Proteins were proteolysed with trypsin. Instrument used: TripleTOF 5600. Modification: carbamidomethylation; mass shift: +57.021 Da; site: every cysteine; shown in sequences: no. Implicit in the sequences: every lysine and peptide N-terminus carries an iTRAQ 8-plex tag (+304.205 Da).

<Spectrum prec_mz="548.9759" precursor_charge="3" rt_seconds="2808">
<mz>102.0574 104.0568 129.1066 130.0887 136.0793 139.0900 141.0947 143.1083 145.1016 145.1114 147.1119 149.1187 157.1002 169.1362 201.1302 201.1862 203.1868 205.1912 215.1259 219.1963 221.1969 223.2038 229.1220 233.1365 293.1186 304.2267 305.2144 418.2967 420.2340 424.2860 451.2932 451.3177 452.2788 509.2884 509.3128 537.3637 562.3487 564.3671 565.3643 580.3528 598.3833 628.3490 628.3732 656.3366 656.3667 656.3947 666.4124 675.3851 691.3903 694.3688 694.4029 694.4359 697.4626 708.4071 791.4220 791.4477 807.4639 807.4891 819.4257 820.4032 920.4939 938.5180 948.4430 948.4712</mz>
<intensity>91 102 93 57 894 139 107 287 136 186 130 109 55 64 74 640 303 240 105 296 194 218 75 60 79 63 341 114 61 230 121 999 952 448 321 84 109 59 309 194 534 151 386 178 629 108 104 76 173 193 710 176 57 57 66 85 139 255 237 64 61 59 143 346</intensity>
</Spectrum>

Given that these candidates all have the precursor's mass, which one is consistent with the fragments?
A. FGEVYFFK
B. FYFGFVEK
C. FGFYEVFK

C; FGFYEVFK. How many b and y ions match? 3 for A, 4 for B and 6 for C.

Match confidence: 99%
Interpreted peaks:
- y1, 451.32
- y2, 598.38
- b1, 452.28
- b3, 656.37
- b4, 819.43
- b5, 948.47
- a1, 424.29
- a3, 628.37